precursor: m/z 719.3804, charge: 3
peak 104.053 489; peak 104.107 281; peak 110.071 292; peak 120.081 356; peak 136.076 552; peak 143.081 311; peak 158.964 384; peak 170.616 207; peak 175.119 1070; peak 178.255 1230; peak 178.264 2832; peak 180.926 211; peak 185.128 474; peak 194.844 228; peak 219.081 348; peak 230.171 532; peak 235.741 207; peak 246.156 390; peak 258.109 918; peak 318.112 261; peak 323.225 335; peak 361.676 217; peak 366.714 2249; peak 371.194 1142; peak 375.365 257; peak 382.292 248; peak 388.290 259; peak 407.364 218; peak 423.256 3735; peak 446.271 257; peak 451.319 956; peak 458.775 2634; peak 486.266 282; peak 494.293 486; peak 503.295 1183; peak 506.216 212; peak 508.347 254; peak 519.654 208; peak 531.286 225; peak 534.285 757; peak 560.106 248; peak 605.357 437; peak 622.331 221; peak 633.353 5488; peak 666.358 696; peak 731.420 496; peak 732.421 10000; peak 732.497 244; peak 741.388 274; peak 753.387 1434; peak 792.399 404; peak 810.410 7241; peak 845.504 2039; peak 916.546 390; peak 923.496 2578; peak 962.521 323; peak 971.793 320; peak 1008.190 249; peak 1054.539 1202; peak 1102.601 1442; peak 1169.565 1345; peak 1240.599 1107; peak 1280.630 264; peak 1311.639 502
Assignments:
104.053: imm. M
136.076: imm. Y
143.081: internal-AA
175.119: y1
185.128: internal-IA
246.156: y2
258.109: internal-AAD
318.112: internal-ADM
371.194: internal-IAAD
446.271: y4
486.266: y5-NH3
503.295: y5
534.285: b3
605.357: a4
633.353: b4
666.358: y6
732.421: b5
753.387: y7
792.399: y8-H2O
810.410: y8
845.504: b6
916.546: b7
923.496: y9
1054.539: y10
1102.601: b9
1169.565: y11
1240.599: y12
1311.639: y13
Peptide: [TMTpro]-DGGVVIAADMLGSYGSLAR
Chance of being right: 99%
Mods: a TMTpro tag on the N-terminus
Molecular formula: C87[13C]7H155N23[15N]2O30S
Precursor mass error: -3.4 ppm
Explained intensity: 67%
Taxon: Mus musculus
Order not fixed by the main ion series: D1-G3, S16-L17

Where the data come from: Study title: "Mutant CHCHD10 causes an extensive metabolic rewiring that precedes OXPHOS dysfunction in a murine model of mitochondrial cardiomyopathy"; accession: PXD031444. The sample was prepared from Mus musculus. Sample conditions: material: heart. The protease here was trypsin. The mass spectrometer used was Orbitrap Fusion Lumos, with HCD as the fragmentation method.